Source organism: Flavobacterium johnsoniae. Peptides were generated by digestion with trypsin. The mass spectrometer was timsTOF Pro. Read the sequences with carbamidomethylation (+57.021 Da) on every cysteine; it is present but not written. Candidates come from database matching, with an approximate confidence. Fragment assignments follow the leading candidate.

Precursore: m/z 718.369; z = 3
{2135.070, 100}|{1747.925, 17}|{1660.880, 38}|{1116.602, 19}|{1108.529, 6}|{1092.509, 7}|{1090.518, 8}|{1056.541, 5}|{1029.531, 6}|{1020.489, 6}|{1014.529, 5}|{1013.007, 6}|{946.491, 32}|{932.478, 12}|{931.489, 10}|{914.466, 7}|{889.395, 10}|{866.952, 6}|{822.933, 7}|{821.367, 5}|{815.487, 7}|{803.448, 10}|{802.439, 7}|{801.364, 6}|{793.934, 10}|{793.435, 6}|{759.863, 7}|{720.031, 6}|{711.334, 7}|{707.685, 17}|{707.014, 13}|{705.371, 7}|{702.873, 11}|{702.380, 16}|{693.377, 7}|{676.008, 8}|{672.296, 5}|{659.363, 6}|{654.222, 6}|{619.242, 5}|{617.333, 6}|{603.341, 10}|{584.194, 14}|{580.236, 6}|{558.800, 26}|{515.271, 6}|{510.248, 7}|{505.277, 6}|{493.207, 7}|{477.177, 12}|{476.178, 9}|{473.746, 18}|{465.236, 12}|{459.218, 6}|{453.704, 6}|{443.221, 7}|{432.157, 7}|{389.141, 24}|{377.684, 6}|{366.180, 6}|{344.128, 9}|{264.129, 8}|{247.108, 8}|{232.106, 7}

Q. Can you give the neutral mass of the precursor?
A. That works out to 2152.085 Da: (m/z − 1.00728) × 3.

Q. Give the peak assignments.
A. y5 at 603.341 | y8 at 946.491 | y8++ at 473.746 | y10 at 1116.602 | y10++ at 558.800 | y13++ at 702.380 | y15++ at 802.439 | y16 at 1660.880 | y17 at 1747.925 | y18++ at 931.489 | y19++ at 1013.007 | b4 at 493.207 | b11 at 1108.529 | y8-NH3++ at 465.236 | y13-H2O++ at 693.377 | y15-H2O++ at 793.435 | y15-NH3++ at 793.934 | b3-NH3 at 389.141 | b4-NH3 at 476.178 | b6-H2O at 619.242 | b11-H2O at 1090.518

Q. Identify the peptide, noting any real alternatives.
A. QYNSGSISSLAVNQTEAQKK, probability 0.99